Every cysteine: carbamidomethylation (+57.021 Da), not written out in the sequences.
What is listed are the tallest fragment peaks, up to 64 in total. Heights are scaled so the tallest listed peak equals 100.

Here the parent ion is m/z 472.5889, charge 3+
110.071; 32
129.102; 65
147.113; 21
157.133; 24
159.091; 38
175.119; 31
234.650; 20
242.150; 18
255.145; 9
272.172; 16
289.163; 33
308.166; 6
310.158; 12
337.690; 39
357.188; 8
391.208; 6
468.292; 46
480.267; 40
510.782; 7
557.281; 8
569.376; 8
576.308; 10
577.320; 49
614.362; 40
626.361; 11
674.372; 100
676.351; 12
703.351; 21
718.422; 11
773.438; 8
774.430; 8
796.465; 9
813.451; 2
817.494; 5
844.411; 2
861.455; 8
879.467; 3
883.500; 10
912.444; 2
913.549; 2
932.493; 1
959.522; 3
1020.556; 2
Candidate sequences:
1) IQNTWVPPPHAR - 99%
PTMs: none
Chemical formula: C65H98N20O16
Intensity explained: 49%
Backbone bonds with an ion: 7 of 11
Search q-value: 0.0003
From protein: SR-related and CTD-associated factor 8 (SCAF8, Q9UPN6)
Organism: Homo sapiens
Neutral mass: 1414.745 Da
Residues the ladder does not order: I1-Q2, N3-T4, P9-A11
Fragment annotation: 175.119 = y1, 480.267 = y4, 577.320 = y5, 289.163 = y5^2+, 674.372 = y6, 337.690 = y6^2+, 773.438 = y7, 959.522 = y8, 242.150 = b2, 110.071 = imm(H), 159.091 = imm(W)

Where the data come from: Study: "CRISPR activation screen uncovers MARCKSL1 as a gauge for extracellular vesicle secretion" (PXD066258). Sampled organism(s): Homo sapiens. The protein sample was treated with trypsin for digestion. Fragmentation = HCD.